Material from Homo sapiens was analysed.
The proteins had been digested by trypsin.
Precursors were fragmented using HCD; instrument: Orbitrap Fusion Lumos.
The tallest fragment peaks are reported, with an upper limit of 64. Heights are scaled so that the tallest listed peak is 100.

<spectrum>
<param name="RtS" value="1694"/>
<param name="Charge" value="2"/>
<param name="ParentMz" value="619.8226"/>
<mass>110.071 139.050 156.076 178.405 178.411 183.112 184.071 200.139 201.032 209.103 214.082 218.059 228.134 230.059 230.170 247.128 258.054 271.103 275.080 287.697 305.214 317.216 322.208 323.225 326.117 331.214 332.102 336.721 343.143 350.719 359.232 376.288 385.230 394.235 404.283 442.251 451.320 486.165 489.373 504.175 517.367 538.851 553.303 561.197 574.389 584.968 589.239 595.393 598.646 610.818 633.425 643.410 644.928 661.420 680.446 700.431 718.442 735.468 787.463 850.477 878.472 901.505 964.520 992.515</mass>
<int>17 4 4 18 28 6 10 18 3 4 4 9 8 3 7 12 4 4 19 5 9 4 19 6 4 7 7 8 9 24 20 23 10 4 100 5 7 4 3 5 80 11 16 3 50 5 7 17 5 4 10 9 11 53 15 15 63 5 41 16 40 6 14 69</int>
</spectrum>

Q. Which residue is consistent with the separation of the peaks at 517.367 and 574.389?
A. It works out to 57.022, which fits glycine (G) (residue mass 57.021).

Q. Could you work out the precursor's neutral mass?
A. 1237.631 Da, found by subtracting 1.00728 from the m/z and multiplying the difference by 2.

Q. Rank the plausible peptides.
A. [TMTpro]-VIGSGC[Carbamidomethyl]NLD
Chance of being right: 0.99

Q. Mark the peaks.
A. 200.139: int(NL-CO); 218.059: int(GC[Carbamidomethyl]); 228.134: int(NL); 247.128: y2; 275.080: int(C[Carbamidomethyl]N); 305.214: cleaved tag; 332.102: int(GC[Carbamidomethyl]N); 376.288: a1; 404.283: b1; 489.373: a2; 504.175: y4-NH3; 517.367: b2; 561.197: y5-NH3; 574.389: b3; 610.818: parent-H2O^2; 633.425: a4; 643.410: b4-H2O; 661.420: b4; 700.431: b5-H2O; 718.442: b5; 850.477: a6; 878.472: b6; 964.520: a7; 992.515: b7

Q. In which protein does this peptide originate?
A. L-lactate dehydrogenase C chain (LDHC, P07864), residues 158 to 166 (not unique: other genes encoding it, 3).

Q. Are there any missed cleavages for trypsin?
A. It has none.